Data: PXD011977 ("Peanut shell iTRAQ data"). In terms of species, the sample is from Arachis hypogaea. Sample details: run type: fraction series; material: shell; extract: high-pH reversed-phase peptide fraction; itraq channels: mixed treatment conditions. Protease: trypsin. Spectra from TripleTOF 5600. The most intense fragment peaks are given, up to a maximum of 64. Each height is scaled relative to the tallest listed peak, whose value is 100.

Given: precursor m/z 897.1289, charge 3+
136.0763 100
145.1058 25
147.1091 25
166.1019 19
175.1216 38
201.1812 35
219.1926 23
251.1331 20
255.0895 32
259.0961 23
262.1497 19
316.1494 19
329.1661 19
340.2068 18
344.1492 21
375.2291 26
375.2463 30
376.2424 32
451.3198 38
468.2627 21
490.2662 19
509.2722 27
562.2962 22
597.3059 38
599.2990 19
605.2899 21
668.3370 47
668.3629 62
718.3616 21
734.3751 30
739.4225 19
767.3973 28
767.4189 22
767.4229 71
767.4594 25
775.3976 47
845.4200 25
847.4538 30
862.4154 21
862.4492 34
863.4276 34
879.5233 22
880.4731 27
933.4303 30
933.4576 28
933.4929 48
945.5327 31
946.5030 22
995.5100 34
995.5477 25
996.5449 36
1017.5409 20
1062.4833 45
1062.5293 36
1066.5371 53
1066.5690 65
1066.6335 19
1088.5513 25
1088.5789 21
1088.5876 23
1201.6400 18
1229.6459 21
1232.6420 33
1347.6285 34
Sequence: (itraq8)-YEAVIDAYLDGLEASGLN(deam)DLSR
Certainty: 0.98
From protein: Uncharacterized protein (Ahy_A04g017076, A0A445D9V9)
Observed mass: 2688.365 Da
Annotation: 136.0763 (immonium Y); 175.1216 (y1); 262.1497 (y2); 316.1494 (int(DLS)); 375.2291 (y3); 490.2662 (y4); 605.2899 (y5); 668.3629 (b3); 718.3616 (y6); 767.4229 (b4); 775.3976 (y7); 862.4154 (y8); 933.4576 (y9); 995.5477 (b6); 1066.5690 (b7); 1201.6400 (a8); 1229.6459 (b8); 1347.6285 (y13)